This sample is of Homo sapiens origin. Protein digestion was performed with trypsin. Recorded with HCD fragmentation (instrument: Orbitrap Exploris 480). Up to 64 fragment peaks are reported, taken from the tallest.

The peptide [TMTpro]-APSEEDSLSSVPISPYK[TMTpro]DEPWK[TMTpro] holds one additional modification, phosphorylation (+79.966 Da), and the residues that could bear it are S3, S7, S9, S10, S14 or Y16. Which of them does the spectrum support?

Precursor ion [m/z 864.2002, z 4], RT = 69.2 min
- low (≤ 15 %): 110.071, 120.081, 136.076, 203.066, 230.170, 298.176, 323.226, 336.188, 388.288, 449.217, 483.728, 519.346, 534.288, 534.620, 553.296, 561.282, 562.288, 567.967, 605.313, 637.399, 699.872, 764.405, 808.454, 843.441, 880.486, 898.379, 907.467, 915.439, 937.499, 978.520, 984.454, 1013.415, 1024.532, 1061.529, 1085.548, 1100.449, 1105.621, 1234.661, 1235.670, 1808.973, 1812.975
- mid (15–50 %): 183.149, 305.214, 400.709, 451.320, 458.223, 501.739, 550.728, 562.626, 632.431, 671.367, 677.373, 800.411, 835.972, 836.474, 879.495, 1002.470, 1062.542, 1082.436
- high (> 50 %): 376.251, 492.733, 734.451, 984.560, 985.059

Localization to S3 is in line with b5 at 898.379 and b6 at 1013.415; localization to S7 is not. The signal assigned to b5 at 898.379, b6 at 1013.415 and b7 at 1100.449 is compatible with S3 and not with S9. With the modification on S3 there is a fit to b5 at 898.379, b6 at 1013.415 and b7 at 1100.449; with it on S10 there is not. The modification resides on S3; written in full, [TMTpro]-APS[Phospho]EEDSLSSVPISPYK[TMTpro]DEPWK[TMTpro].

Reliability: near certain
Marked peaks:
* 136.076 = Y immonium
* 298.176 = internal PIS
* 305.214 = intact tag
* 376.251 = b1
* 451.320 = y1
* 637.399 = y2
* 671.367 = b4-H3PO4
* 734.451 = y3
* 800.411 = b5-H3PO4
* 808.454 = internal PYK[TMTpro]D
* 835.972 = y8 2+
* 836.474 = y8 2+ iso1
* 879.495 = y9 2+
* 898.379 = b5
* 915.439 = b6-H3PO4
* 937.499 = internal PYK[TMTpro]DE
* 978.520 = y5
* 984.560 = y11 2+
* 985.059 = y11 2+ iso1
* 1002.470 = b7-H3PO4
* 1013.415 = b6
* 1082.436 = b7-H2O
* 1100.449 = b7